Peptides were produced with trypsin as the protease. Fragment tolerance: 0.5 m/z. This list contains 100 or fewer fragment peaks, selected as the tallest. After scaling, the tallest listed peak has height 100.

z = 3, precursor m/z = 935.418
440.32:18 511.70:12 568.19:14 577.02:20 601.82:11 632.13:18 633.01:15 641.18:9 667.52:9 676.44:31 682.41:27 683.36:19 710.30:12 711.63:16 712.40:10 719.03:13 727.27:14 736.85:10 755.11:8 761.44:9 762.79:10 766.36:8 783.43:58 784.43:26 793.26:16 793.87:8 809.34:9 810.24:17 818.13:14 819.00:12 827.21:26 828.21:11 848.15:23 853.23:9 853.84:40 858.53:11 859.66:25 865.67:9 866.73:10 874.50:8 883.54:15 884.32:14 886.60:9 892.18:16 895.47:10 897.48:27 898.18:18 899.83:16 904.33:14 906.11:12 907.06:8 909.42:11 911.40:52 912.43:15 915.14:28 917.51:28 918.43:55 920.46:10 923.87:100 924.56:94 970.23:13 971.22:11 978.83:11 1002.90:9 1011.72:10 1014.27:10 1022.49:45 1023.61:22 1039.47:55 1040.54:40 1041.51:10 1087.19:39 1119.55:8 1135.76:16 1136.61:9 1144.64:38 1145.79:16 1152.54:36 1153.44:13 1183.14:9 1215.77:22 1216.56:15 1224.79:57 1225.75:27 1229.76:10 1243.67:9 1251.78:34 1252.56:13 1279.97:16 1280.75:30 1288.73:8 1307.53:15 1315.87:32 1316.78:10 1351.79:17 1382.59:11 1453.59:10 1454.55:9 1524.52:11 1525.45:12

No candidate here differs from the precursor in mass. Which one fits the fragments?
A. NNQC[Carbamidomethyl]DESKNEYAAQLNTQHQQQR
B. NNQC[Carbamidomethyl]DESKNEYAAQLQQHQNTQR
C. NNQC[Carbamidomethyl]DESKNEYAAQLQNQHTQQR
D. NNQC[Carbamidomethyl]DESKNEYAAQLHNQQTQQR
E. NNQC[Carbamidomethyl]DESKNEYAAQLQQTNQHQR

Option: E; peptide: NNQC[Carbamidomethyl]DESKNEYAAQLQQTNQHQR. Looking at matched b and y ions, we get 28 for A, 31 for B, 30 for C, 29 for D and 35 for E.

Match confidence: 99%
Peak identities:
mz,ion
440.32,y3
568.19,y4
632.13,b5
676.44,y11++
682.41,y5
727.27,b12++
762.79,b13++
783.43,y6
784.43,y6 isotope
848.15,b7
883.54,b15++
911.40,y7
912.43,y7 isotope
915.14,y15++
1011.72,b17++
1022.49,y17++
1039.47,y8
1040.54,y8 isotope
1087.19,y18++
1144.64,y19++
1152.54,y9
1153.44,y9 isotope
1183.14,b20++
1224.79,y20++
1251.78,b21++
1280.75,y10
1288.73,y21++
1315.87,b22++
1351.79,y11
1382.59,b11
1453.59,b12
1454.55,b12 isotope
1524.52,b13
1525.45,b13 isotope